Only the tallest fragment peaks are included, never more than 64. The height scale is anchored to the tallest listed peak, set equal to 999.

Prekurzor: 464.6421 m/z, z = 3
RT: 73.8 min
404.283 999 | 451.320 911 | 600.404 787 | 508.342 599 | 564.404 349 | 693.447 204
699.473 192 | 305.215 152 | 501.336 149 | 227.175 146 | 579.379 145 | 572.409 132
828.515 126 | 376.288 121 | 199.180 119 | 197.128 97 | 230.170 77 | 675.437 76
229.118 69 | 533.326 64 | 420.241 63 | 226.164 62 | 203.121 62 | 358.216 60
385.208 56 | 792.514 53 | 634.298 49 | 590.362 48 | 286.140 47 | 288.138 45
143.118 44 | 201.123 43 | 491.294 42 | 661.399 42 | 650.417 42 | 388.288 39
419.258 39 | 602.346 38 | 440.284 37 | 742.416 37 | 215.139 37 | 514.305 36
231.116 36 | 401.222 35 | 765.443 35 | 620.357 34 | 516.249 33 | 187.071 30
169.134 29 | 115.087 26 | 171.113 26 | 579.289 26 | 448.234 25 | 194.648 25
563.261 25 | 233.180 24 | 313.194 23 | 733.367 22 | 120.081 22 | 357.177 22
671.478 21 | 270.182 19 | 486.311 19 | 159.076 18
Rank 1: (tmtpro)-VPVVEIK(tmtpro) (confidence 0.99)
Mods: a TMTpro tag on the N-terminus and a TMTpro tag on K7 | Backbone bonds with an ion: 6 of 6 | Protein match: Vacuolar protein sorting 13 homolog C (Vps13c, A0A8I5ZMR7) | Neutral mass: 1390.904 Da | Order taken from the database: none
Annotation:
404.283 999 [b1+] | 451.320 911 [y1+] | 600.404 787 [b3+] | 508.342 599 [none] | 564.404 349 [y2+] | 693.447 204 [y3+]
699.473 192 [b4+] | 305.215 152 [cleaved tag] | 501.336 149 [b2+] | 227.175 146 [none] | 579.379 145 [none] | 572.409 132 [a3+]
828.515 126 [b5+] | 376.288 121 [a1+] | 199.180 119 [none] | 197.128 97 [internal PV] | 230.170 77 [none] | 675.437 76 [y3-H2O+]
229.118 69 [internal VE] | 533.326 64 [none] | 420.241 63 [none] | 226.164 62 [y1++] | 203.121 62 [none] | 358.216 60 [none]
385.208 56 [none] | 792.514 53 [y4+] | 634.298 49 [none] | 590.362 48 [none] | 286.140 47 [none] | 288.138 45 [none]
143.118 44 [none] | 201.123 43 [internal VE-CO] | 491.294 42 [none] | 661.399 42 [none] | 650.417 42 [none] | 388.288 39 [none]
419.258 39 [none] | 602.346 38 [none] | 440.284 37 [none] | 742.416 37 [none] | 215.139 37 [none] | 514.305 36 [none]
231.116 36 [none] | 401.222 35 [none] | 765.443 35 [none] | 620.357 34 [none] | 516.249 33 [none] | 187.071 30 [none]
169.134 29 [internal PV-CO] | 115.087 26 [none] | 171.113 26 [none] | 579.289 26 [none] | 448.234 25 [none] | 194.648 25 [none]
563.261 25 [none] | 233.180 24 [none] | 313.194 23 [none] | 733.367 22 [none] | 120.081 22 [none] | 357.177 22 [none]
671.478 21 [a4+] | 270.182 19 [none] | 486.311 19 [y6-NH3++] | 159.076 18 [none]

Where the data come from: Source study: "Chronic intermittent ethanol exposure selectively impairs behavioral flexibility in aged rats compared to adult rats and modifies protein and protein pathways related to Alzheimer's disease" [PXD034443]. The specimen is from Rattus norvegicus. Recorded for this sample: material: hippocampus; time: young adult (8 weeks old at start); tmt mix: ethanol gavage and water gavage rats; fraction: 10. For digestion, trypsin was used. The mass spectrometer used for acquisition was Q Exactive HF.